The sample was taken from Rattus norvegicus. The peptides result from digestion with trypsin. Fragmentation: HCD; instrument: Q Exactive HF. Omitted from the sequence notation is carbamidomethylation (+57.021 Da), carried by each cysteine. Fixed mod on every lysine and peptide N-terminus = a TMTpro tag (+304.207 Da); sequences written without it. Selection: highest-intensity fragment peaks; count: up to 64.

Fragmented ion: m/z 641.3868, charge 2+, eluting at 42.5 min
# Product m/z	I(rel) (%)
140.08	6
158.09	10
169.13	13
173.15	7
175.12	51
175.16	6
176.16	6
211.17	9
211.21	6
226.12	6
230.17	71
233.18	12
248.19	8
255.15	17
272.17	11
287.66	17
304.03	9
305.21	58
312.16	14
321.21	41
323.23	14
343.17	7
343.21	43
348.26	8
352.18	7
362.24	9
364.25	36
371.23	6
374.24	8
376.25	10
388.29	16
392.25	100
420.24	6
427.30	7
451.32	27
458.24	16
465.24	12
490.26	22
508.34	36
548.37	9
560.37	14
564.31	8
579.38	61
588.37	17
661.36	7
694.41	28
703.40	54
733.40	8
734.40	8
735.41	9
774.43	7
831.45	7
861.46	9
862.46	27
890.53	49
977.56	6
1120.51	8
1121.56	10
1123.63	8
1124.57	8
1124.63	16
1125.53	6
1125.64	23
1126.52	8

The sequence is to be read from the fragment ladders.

A neutral mass of 1280.759 Da follows from the precursor at m/z 641.3868 with charge 2+.

y series (read from the C-terminus; start 19.018, water plus a proton):
y1 451.32: +432.30 = K(+304.21)
y2 508.34: +57.02 = G
y3 579.38: +71.04 = A
y4 694.41: +115.03 = D
y6 890.53: +196.12 = maybe P + V; order not shown
Remaining mass between the last y ion and MH+: 391.24 = S with the terminal +304.21

Here is the b series, read from the N-terminus and starting from a proton (1.007):
b1 392.25: +391.24 = S with the terminal +304.21
b3 588.37: +196.12 = maybe P + V; order not shown
b4 703.40: +115.03 = D
b5 774.43: +71.03 = A
b6 831.45: +57.02 = G
What remains between the final b ion and the whole peptide (MH+, less water)? 432.31 = K(+304.21)

The steps fix S[gap 196.12]DAGK, where a mass stands for residues that they leave open.

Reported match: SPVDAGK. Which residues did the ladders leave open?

196.12 Da is PV, whose residues add up to 196.121.
Peptide mass: 1280.759 Da (calculated).

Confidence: 95%
Matched peaks: tag ion (305.21); internal-PVD (312.16); a1 (364.25); b1 (392.25); y1 (451.32); y2 (508.34); a3 (560.37); y3 (579.38); b3 (588.37); y4 (694.41); b4 (703.40); b5 (774.43); b6 (831.45); y6 (890.53)